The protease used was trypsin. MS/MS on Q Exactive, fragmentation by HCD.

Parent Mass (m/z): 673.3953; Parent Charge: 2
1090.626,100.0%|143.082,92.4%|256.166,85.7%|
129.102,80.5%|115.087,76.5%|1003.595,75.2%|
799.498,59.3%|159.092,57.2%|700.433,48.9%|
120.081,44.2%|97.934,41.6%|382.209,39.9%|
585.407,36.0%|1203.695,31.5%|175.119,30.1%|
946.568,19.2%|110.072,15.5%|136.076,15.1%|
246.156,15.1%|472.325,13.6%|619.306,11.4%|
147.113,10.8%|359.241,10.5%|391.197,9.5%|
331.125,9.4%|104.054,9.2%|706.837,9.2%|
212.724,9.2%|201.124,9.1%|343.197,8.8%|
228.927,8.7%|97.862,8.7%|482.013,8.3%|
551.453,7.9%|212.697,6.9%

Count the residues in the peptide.
A total of 12 residues.

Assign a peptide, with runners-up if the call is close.
[+43.0058]-VLSGFVDIILAR
How sure: 90%
Other possibilities: -

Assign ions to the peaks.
[(115.087, "a1"), (120.081, "imm(F)"), (143.082, "b1"), (175.119, "y1"), (201.124, "internal LS"), (246.156, "y2"), (256.166, "b2"), (343.197, "b3"), (359.241, "y3"), (382.209, "b4-H2O"), (391.197, "internal SGFV"), (472.325, "y4"), (585.407, "y5"), (700.433, "y6"), (799.498, "y7"), (946.568, "y8"), (1003.595, "y9"), (1090.626, "y10"), (1203.695, "y11")]

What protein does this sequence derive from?
ornithine carbamoyltransferase (NEMVEDRAFT_v1g182282, A7RV06), residues 145 to 156.

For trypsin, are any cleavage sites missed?
Missed sites: 0.